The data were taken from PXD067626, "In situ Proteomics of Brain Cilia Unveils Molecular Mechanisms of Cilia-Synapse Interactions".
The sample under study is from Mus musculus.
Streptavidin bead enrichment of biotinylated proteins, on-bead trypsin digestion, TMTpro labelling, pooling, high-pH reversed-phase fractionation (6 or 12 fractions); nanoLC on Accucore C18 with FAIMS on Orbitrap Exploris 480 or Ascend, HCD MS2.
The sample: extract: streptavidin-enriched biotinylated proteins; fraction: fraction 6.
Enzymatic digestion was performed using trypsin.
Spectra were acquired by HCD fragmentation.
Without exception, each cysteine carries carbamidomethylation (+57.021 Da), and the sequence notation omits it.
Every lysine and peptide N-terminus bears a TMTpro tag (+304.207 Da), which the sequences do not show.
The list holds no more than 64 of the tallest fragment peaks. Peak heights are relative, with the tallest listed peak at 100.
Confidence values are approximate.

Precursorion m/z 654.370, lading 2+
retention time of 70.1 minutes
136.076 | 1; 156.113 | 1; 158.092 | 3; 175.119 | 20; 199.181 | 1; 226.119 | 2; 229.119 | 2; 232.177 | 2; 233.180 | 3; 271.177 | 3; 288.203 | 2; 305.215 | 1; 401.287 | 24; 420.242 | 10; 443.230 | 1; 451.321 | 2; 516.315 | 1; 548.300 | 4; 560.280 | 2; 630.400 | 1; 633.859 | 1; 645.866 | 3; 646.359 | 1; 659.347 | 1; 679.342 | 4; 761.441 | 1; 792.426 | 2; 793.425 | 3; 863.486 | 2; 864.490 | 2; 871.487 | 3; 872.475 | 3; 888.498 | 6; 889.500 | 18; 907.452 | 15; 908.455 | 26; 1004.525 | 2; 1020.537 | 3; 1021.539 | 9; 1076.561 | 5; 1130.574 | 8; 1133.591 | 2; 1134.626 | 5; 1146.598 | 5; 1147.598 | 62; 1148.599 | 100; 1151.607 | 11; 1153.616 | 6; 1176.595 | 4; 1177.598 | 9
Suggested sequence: DQMLDLLR 0.50 or DQMIDLLR 0.50
These differ only by I and L, which have the same mass.
Measured neutral mass: 1306.725 Da
Fragment annotation (top candidate):
136.076 | 1 [?]; 156.113 | 1 [?]; 158.092 | 3 [y1-NH3]; 175.119 | 20 [y1]; 199.181 | 1 [?]; 226.119 | 2 [?]; 229.119 | 2 [?]; 232.177 | 2 [?]; 233.180 | 3 [?]; 271.177 | 3 [y2-NH3]; 288.203 | 2 [y2]; 305.215 | 1 [whole tag]; 401.287 | 24 [y3]; 420.242 | 10 [b1]; 443.230 | 1 [?]; 451.321 | 2 [?]; 516.315 | 1 [y4]; 548.300 | 4 [b2]; 560.280 | 2 [?]; 630.400 | 1 [?]; 633.859 | 1 [?]; 645.866 | 3 [?]; 646.359 | 1 [?]; 659.347 | 1 [?]; 679.342 | 4 [b3]; 761.441 | 1 [?]; 792.426 | 2 [b4]; 793.425 | 3 [?]; 863.486 | 2 [?]; 864.490 | 2 [?]; 871.487 | 3 [?]; 872.475 | 3 [?]; 888.498 | 6 [y7]; 889.500 | 18 [?]; 907.452 | 15 [b5]; 908.455 | 26 [?]; 1004.525 | 2 [?]; 1020.537 | 3 [b6]; 1021.539 | 9 [?]; 1076.561 | 5 [?]; 1130.574 | 8 [?]; 1133.591 | 2 [?]; 1134.626 | 5 [?]; 1146.598 | 5 [?]; 1147.598 | 62 [?]; 1148.599 | 100 [?]; 1151.607 | 11 [?]; 1153.616 | 6 [?]; 1176.595 | 4 [?]; 1177.598 | 9 [?]